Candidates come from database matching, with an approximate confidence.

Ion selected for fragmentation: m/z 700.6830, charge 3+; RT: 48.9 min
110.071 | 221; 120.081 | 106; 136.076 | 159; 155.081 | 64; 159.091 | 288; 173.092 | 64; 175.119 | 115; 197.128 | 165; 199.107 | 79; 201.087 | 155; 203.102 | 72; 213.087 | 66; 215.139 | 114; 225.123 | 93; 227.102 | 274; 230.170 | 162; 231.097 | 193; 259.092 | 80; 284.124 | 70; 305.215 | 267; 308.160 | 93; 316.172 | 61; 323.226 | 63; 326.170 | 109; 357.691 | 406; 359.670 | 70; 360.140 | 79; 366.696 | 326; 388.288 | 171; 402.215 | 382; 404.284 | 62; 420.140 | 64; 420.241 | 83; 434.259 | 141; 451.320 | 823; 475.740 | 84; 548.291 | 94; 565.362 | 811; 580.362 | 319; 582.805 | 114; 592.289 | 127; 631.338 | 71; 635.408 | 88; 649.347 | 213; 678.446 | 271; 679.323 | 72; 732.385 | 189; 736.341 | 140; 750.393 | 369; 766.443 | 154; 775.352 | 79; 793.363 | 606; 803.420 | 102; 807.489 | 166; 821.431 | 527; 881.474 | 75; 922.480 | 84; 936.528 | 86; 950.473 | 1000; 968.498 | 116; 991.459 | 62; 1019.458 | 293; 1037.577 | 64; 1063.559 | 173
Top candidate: (+304.21)-DGDSGGPELSDWEK(+304.21) (confidence 0.99)
Modifications: a TMTpro tag on the N-terminus and a TMTpro tag on K14 | Molecular formula: C78[13C]14H140N18[15N]4O33 | Monoisotopic mass: 2099.0304 Da | Precursor mass error: -1.5 ppm | Intensity explained: 29% | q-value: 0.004 | Protein match: Serine/threonine-protein phosphatase 2A regulatory subunit B'' subunit beta (PPP2R3B, Q9Y5P8) | Protein's organism: Homo sapiens | Observed mass: 2099.027 Da
What each peak is: y1 = 451.32, y2 = 580.36, y3 = 766.44, y4 = 881.47, y5 = 968.50, b1 = 420.24, b3 = 592.29, b4 = 679.32, b5 = 736.34, b6 = 793.36, b8 = 1019.46, b6-H2O = 775.35, a8 = 991.46, int GPE = 284.12, W immonium = 159.09, intact tag = 305.22

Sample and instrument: The sample was taken from Homo sapiens. Sample conditions: material: cells. Protein digestion was performed with trypsin. The spectra were recorded with HCD fragmentation.